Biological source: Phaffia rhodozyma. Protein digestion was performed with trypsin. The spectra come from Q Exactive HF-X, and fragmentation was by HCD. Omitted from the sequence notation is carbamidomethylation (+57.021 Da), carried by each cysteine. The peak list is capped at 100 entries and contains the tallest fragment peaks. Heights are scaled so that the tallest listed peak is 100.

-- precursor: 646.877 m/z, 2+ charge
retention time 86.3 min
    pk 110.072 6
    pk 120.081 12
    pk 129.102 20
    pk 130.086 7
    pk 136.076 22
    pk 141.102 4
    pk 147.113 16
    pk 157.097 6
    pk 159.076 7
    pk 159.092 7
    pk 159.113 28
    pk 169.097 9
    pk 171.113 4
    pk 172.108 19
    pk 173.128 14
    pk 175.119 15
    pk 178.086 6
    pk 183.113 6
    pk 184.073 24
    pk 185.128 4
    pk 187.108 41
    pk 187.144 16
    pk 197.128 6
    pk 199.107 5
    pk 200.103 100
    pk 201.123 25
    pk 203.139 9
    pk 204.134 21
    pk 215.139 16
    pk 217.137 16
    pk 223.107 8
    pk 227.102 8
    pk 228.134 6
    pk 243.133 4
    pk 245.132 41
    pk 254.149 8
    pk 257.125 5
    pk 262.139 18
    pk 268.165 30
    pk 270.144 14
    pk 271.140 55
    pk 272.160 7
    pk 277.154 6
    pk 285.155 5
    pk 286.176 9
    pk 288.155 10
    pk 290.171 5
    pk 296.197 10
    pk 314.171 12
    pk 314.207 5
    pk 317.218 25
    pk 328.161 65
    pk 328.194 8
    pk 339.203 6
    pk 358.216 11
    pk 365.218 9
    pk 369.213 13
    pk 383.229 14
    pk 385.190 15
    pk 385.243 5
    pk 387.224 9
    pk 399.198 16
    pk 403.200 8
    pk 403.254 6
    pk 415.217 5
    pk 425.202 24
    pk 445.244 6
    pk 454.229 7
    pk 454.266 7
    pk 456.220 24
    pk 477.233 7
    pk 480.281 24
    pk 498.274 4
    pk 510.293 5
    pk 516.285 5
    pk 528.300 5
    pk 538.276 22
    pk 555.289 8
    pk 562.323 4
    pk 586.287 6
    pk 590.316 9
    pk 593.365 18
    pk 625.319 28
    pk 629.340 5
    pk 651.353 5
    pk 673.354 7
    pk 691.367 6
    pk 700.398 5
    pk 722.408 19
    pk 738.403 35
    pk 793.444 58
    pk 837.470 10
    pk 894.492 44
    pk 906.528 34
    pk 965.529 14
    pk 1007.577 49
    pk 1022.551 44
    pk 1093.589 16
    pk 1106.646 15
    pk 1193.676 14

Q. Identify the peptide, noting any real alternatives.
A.
1. VSVTLAELYLGK [99%]

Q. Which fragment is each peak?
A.
129.102	y1-H2O
130.086	y1-NH3
136.076	immonium Y
147.113	y1
159.113	a2
169.097	b2-H2O
187.108	b2
204.134	y2
268.165	b3-H2O
270.144	internal SVT-H2O
286.176	b3
288.155	internal SVT
296.197	internal VTL-H2O
314.171	internal LAE
314.207	internal VTL
317.218	y3
369.213	b4-H2O
385.243	internal VTLA
387.224	b4
415.217	internal TLAE
477.233	internal AELY
480.281	y4
593.365	y5
722.408	y6
793.444	y7
906.528	y8
1007.577	y9
1106.646	y10
1193.676	y11

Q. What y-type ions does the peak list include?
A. y1, y2, y3, y4, y5, y6, y7, y8, y9, y10 and y11.

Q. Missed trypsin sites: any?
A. Missed cleavages: none.

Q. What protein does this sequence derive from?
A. Chaperone regulator (A0A0F7SQ44), residues 123 to 134.